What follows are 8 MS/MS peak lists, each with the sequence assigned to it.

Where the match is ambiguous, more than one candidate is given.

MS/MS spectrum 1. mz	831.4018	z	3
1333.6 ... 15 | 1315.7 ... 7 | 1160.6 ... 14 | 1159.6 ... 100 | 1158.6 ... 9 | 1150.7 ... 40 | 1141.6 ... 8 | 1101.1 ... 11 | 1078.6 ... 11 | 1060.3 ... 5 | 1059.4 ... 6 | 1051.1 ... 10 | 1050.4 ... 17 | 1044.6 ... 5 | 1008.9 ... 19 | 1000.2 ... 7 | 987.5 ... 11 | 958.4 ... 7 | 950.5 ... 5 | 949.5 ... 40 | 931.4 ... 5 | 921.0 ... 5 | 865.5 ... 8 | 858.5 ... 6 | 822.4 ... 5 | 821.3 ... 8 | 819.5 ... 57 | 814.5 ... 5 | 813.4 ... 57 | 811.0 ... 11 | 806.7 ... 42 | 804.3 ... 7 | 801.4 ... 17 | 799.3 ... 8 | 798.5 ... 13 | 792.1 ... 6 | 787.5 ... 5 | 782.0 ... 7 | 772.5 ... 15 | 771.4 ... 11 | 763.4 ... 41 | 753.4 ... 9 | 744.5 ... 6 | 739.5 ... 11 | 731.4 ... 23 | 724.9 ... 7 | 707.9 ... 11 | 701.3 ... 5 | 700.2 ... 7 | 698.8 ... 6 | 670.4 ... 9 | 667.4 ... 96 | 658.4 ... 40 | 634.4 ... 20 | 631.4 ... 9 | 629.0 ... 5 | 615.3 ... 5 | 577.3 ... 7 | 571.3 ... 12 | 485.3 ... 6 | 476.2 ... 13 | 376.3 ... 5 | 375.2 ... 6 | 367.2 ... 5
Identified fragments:
375.2  y3 +TVR
476.2  y4 +T
577.3  y5 +T
634.4  y6 +G
763.4  y7 +E
949.5  y9 +GE
1078.6  y10 +E
1333.6  y13 +PGT
667.4  y13²⁺
724.9  y14²⁺ +D
670.4  b4
771.4  b5 +T
858.5  b6 +S
987.5  b7 +E
1044.6  b8 +G
707.9  b12²⁺
772.5  b13²⁺ +E
801.4  b14²⁺ +G
865.5  b15²⁺ +E
958.4  b17²⁺ +EG
1008.9  b18²⁺ +T
1059.4  b19²⁺ +T
931.4  y9-H2O
1315.7  y13-H2O
658.4  y13-H2O²⁺
744.5  y15-H2O²⁺
1141.6  b9-H2O
698.8  b12-H2O²⁺
792.1  b14-H2O²⁺
921.0  b16-H2O²⁺
1000.2  b18-H2O²⁺
1050.4  b19-H2O²⁺
1101.1  b20-H2O²⁺
1150.7  b21-H2O²⁺
753.4  y15²⁺ or b5-H2O
1159.6  b9 or b21²⁺
950.5  y9 M+1
Likeliest peptide: [TMT6plex]-LQAQTSEGDPGTEGEEGTTTVR
Assignment confidence: 0.99
Theoretical neutral mass: 2491.1877 Da
Share of listed intensity explained: 65%
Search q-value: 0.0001
Neutral mass: 2491.184 Da

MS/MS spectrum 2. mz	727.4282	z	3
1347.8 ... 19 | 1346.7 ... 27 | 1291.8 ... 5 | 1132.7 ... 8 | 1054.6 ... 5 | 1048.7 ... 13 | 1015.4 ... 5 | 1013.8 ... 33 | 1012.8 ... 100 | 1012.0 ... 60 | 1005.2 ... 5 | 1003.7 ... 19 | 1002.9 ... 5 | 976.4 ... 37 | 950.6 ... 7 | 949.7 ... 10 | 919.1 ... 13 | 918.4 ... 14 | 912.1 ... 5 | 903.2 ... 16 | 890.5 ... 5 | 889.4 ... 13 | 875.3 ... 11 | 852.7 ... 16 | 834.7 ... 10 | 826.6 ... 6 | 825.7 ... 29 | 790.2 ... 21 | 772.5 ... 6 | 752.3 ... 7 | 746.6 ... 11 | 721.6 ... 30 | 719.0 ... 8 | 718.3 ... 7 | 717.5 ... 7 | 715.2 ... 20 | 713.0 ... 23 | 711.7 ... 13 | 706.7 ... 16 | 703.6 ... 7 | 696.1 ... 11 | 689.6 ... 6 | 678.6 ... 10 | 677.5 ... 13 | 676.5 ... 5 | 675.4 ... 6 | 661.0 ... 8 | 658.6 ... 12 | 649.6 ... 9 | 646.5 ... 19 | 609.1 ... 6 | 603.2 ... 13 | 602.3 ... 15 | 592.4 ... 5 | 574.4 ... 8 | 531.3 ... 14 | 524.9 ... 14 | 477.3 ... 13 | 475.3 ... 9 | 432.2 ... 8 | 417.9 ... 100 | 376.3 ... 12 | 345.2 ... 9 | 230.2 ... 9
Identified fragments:
376.3  y1 +K[TMT6plex]
477.3  y2 +T
834.7  y3 +K[TMT6plex]
417.9  y3²⁺
949.7  y4 +D
475.3  y4²⁺
1048.7  y5 +V
524.9  y5²⁺
1291.8  y8 +SGV
646.5  y8²⁺
696.1  y9²⁺ +V
746.6  y10²⁺ +T
825.7  y12²⁺ +AS
875.3  y13²⁺ +V
918.4  y14²⁺ +S
345.2  b1 +[TMT6plex]-D
432.2  b2 +S
531.3  b3 +V
602.3  b4 +A
689.6  b5 +S
889.4  b7 +TV
976.4  b8 +S
1132.7  b10 +GV
1346.7  b12 +VD
852.7  b13²⁺ +K[TMT6plex]
903.2  b14²⁺ +T
772.5  b6-H2O
1015.4  b9-H2O
790.2  y11²⁺ or b6
721.6  precursor-H2O³⁺
890.5  b7 M+1
950.6  y4 M+1
1347.8  b12 M+1
Likeliest peptide: [TMT6plex]-DSVASTVSGVVDK[TMT6plex]TK[TMT6plex]
Assignment confidence: 0.99
Theoretical neutral mass: 2179.2668 Da
Share of listed intensity explained: 54%
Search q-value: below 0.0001
Neutral mass: 2179.263 Da

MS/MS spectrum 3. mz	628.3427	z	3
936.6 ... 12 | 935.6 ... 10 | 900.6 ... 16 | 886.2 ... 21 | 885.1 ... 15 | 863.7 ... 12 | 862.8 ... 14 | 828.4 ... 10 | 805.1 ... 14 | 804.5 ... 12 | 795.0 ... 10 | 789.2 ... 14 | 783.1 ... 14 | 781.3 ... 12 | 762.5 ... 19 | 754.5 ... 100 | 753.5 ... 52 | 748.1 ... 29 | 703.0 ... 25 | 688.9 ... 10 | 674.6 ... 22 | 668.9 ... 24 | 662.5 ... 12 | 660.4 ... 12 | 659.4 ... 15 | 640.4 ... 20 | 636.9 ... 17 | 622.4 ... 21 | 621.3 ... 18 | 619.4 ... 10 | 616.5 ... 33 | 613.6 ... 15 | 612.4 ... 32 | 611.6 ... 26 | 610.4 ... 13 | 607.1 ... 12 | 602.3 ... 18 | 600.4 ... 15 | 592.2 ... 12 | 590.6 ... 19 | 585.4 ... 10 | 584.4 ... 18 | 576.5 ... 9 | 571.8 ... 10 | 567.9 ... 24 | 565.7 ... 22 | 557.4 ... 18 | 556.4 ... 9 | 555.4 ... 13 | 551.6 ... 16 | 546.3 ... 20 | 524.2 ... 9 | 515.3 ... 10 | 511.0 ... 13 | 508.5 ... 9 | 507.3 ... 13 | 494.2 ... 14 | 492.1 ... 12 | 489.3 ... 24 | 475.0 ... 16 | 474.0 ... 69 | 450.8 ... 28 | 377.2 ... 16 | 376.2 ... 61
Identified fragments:
376.2  y1 +K[TMT6plex]
507.3  y2 +M
621.3  y3 +N
781.3  y4 +C[Carbamidomethyl]
565.7  y7²⁺ +FSD
640.4  b4
753.5  b5 +I
900.6  b6 +F
450.8  b6²⁺
688.9  b10²⁺
754.5  b11²⁺ +M
612.4  a4
377.2  y1 M+1
Likeliest peptide: [TMT6plex]-SPLIIFSDC[Carbamidomethyl]NMK[TMT6plex]
Assignment confidence: 0.99
Theoretical neutral mass: 1882.0098 Da
Share of listed intensity explained: 32%
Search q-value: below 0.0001
Neutral mass: 1882.006 Da

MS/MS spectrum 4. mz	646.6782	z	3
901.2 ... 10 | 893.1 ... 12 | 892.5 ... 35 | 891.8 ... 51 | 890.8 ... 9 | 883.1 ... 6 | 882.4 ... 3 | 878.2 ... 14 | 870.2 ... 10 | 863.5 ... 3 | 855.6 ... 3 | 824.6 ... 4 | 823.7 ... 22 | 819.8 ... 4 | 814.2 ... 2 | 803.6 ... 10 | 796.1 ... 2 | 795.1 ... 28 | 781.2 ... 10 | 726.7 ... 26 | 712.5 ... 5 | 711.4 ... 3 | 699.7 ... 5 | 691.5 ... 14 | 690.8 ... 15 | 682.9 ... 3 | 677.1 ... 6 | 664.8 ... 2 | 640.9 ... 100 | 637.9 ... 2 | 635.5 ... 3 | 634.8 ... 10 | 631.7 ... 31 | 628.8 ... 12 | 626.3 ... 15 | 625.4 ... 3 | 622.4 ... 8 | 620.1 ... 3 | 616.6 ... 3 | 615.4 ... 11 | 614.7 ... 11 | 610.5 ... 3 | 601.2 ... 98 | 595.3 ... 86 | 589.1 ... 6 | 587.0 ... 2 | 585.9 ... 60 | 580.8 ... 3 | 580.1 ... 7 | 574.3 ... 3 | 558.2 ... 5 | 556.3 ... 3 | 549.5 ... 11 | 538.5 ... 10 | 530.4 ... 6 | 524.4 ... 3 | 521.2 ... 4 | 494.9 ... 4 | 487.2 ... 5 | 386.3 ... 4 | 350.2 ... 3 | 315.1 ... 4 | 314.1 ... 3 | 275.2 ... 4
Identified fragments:
350.2  y3 +GHH
487.2  y4 +H
558.2  y5 +A
863.5  y8 +PAH
538.5  b6²⁺
622.4  b8²⁺ +PA
690.8  b9²⁺ +H
726.7  b10²⁺ +A
795.1  b11²⁺ +H
823.7  b12²⁺ +G
549.5  b12³⁺
891.8  b13²⁺ +H
595.3  b13³⁺
640.9  precursor-H2O³⁺
Likeliest peptide: [TMT6plex]-ALK[TMT6plex]GC[Carbamidomethyl]SPAHAHGHH
Assignment confidence: 0.99
Theoretical neutral mass: 1937.0208 Da
Share of listed intensity explained: 43%
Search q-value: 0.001
Neutral mass: 1937.013 Da

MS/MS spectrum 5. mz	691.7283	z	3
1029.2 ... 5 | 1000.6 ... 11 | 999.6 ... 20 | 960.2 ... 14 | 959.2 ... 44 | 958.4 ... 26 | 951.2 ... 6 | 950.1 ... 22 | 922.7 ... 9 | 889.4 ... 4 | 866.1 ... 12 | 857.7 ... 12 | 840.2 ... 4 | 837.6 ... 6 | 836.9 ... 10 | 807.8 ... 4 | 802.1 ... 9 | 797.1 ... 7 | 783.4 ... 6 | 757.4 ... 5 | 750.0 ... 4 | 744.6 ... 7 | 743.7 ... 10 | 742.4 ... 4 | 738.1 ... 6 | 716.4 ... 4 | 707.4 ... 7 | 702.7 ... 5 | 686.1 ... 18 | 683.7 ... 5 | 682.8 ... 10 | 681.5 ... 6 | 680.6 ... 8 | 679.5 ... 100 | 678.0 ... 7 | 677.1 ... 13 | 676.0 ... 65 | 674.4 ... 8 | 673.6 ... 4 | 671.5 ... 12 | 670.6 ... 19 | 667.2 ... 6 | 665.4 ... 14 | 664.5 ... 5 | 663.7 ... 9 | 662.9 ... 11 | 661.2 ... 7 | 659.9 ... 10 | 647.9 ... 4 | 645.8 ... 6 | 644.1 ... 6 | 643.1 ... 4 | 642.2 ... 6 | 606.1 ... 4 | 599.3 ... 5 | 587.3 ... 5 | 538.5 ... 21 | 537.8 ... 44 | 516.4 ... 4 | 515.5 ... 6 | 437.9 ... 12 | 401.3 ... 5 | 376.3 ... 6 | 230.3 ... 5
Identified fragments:
437.9  y5²⁺
537.8  y7²⁺ +AE
645.8  y9²⁺ +TD
702.7  y10²⁺ +L
738.1  y11²⁺ +A
802.1  y12²⁺ +Q
866.1  y13²⁺ +Q
599.3  b3 +[TMT6plex]-LQQ
670.6  b4 +A
783.4  b5 +L
999.6  b7 +TD
950.1  b13²⁺
742.4  y4-H2O
686.1  precursor-H2O³⁺
1000.6  b7 M+1
Likeliest peptide: [TMT6plex]-LQQALTDAENEVK[TMT6plex]R
Assignment confidence: 0.99
Theoretical neutral mass: 2072.1632 Da
Share of listed intensity explained: 26%
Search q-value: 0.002
Neutral mass: 2072.163 Da

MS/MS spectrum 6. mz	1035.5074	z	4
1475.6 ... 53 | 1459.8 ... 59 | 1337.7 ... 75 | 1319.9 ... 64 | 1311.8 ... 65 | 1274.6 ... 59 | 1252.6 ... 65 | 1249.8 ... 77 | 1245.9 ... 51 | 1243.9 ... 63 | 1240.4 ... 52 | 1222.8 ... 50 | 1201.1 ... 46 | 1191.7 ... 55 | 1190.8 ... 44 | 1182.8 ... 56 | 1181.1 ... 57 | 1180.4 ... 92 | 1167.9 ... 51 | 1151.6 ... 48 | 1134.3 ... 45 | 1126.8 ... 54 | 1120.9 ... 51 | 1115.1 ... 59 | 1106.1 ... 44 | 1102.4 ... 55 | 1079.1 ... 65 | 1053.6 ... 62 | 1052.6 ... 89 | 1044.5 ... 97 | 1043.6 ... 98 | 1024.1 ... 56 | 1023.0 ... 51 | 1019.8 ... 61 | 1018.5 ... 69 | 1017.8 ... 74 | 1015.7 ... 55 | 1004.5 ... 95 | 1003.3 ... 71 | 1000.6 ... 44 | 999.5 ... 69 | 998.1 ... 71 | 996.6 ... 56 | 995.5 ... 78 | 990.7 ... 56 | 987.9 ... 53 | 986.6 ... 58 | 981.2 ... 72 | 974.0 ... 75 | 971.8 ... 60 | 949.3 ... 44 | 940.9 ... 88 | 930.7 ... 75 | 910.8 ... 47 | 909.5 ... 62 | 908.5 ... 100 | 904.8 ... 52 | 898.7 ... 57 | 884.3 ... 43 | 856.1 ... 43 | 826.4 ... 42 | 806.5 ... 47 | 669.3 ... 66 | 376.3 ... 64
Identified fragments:
376.3  y1 +K[TMT6plex]
908.5  y6
995.5  y7 +S
1052.6  y8 +G
1182.8  y22²⁺
1240.4  y23²⁺ +D
1043.6  b8
1337.7  b10 +FM[Oxidation]
1245.9  b20²⁺
909.5  y6 M+1
996.6  y7 M+1
1053.6  y8 M+1
Likeliest peptide: [TMT6plex]-GLNELDTAFM[Oxidation]YC[Carbamidomethyl]DGQSESILGSLGLGLGSGDC[Carbamidomethyl]TVK[TMT6plex]
Assignment confidence: 0.90
Theoretical neutral mass: 4137.9950 Da
Share of listed intensity explained: 21%
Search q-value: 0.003
Neutral mass: 4138.000 Da

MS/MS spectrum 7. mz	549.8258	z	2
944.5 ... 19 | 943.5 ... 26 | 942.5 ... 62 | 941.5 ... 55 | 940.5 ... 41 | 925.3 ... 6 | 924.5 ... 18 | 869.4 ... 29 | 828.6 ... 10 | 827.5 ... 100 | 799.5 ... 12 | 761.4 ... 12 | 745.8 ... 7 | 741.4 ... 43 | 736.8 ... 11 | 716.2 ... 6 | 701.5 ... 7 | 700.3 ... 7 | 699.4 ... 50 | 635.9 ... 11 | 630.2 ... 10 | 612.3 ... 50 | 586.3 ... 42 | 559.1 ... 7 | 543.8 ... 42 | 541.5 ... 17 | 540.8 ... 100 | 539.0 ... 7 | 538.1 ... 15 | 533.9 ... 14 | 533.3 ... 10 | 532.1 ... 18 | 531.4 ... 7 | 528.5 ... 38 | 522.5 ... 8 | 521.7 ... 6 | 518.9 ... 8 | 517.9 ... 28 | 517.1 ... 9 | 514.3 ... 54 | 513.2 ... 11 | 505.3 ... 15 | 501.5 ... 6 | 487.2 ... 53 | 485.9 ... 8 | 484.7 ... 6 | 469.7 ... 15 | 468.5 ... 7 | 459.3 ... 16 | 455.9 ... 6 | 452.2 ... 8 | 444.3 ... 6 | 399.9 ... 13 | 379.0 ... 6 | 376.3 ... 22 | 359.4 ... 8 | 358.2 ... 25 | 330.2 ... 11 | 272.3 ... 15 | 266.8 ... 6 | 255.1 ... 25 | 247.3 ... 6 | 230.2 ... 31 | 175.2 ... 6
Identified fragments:
175.2  y1 +R
513.2  y4 +IQP
612.3  y5 +V
741.4  y6 +E
358.2  b1 +[TMT6plex]-Q
487.2  b2 +E
586.3  b3 +V
699.4  b4 +I
827.5  b5 +Q
924.5  b6 +P
255.1  y2-NH3
330.2  a1
459.3  a2
799.5  a5
540.8  precursor-H2O²⁺
359.4  b1 M+1
700.3  b4 M+1
828.6  b5 M+1
925.3  b6 M+1
Likeliest peptide: [TMT6plex]-QEVIQPR
Assignment confidence: 0.98
Theoretical neutral mass: 1097.6396 Da
Share of listed intensity explained: 44%
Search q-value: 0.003
Neutral mass: 1097.637 Da

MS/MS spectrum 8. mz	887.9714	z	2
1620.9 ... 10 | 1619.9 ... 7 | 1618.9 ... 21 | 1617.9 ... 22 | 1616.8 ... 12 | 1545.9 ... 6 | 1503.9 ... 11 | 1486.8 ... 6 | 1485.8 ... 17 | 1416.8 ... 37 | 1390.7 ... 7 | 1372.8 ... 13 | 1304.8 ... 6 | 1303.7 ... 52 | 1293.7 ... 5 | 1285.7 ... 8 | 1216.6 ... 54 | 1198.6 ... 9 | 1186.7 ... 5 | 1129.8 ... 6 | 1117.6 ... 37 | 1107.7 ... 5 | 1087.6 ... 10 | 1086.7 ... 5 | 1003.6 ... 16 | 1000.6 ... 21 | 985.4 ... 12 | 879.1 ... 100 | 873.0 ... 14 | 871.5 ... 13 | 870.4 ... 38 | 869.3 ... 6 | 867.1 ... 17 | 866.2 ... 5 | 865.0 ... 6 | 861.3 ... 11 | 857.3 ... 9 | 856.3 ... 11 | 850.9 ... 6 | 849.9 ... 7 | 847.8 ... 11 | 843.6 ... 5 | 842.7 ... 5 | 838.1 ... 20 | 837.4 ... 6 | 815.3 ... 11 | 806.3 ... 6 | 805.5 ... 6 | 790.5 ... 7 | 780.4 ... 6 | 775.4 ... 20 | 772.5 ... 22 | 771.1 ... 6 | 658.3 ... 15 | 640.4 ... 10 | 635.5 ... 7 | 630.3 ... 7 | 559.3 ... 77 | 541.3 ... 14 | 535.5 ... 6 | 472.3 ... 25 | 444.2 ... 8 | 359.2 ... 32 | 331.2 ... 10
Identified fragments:
775.4  y7
1003.6  y9 +DL
1117.6  y10 +N
1216.6  y11 +V
1303.7  y12 +S
1416.8  y13 +L
359.2  b1 +[TMT6plex]-E
658.3  b4 +LSV
772.5  b5 +N
1000.6  b7 +DL
1087.6  b8 +S
1390.7  b11 +ESS
1503.9  b12 +I
985.4  y9-H2O
640.4  b4-H2O
870.4  b6-NH3
1372.8  b11-H2O
1485.8  b12-H2O
331.2  a1
630.3  a4
472.3  y4 or b2
541.3  b3-H2O or y5-H2O
559.3  y5 or b3
1198.6  b9-H2O or y11-H2O
879.1  precursor-H2O²⁺
1304.8  y12 M+1
Likeliest peptide: [TMT6plex]-ELSVNDLSESSIPR
Assignment confidence: 0.99
Theoretical neutral mass: 1773.9311 Da
Share of listed intensity explained: 67%
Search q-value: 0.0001
Neutral mass: 1773.928 Da

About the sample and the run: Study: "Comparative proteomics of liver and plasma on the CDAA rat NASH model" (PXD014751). The sample was prepared from Rattus norvegicus. For digestion, trypsin was used. The mass spectrometer used was Orbitrap Fusion Lumos, with CID as the fragmentation method. Expect fragment mass errors of up to 0.5 m/z.